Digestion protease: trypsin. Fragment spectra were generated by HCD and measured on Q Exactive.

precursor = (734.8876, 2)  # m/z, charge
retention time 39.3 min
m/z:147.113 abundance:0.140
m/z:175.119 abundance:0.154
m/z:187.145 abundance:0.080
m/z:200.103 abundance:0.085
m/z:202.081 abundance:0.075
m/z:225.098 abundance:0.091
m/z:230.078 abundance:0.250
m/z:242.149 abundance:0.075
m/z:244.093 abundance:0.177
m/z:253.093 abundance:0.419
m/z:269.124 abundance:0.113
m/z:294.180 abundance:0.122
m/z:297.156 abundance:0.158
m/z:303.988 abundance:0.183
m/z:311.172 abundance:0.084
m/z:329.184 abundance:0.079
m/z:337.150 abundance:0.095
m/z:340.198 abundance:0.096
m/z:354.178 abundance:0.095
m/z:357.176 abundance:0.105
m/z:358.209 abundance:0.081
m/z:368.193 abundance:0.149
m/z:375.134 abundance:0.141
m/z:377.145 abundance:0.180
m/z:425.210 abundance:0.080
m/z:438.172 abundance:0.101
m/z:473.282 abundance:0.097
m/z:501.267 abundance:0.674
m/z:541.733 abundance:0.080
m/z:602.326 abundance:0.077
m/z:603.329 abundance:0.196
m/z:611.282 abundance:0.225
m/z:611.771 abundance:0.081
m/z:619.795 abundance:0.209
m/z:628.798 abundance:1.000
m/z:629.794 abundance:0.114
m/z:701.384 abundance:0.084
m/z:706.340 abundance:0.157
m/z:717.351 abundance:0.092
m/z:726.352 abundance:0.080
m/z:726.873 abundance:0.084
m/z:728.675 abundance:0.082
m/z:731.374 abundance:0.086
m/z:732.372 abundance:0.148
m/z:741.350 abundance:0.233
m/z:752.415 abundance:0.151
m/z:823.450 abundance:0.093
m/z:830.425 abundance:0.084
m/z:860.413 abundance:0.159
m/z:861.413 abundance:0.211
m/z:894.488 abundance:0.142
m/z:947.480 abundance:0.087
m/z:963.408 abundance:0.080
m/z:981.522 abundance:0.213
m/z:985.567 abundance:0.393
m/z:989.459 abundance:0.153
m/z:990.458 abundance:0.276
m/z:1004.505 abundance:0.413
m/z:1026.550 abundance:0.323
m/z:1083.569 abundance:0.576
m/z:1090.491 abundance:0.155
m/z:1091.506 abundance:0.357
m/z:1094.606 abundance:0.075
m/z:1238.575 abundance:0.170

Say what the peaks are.
  147.113 y1
  501.267 y4
  701.384 y6
  830.425 y7
  1026.550 y9
  1083.569 y10
  200.103 b3
  269.124 b4-H2O
  368.193 b5-H2O
  425.210 b6-H2O

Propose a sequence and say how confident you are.
AGASVGPVETVPQEK - firm

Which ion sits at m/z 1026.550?
The ion at m/z 1026.550 is y9, corresponding to the last 9 residues (PVETVPQEK), charge 1+.

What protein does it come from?
Protein 4.1 (EPB41L2, A0A3Q1LWK1), residues 845 to 859.

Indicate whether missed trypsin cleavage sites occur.
None present.

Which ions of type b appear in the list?
b3.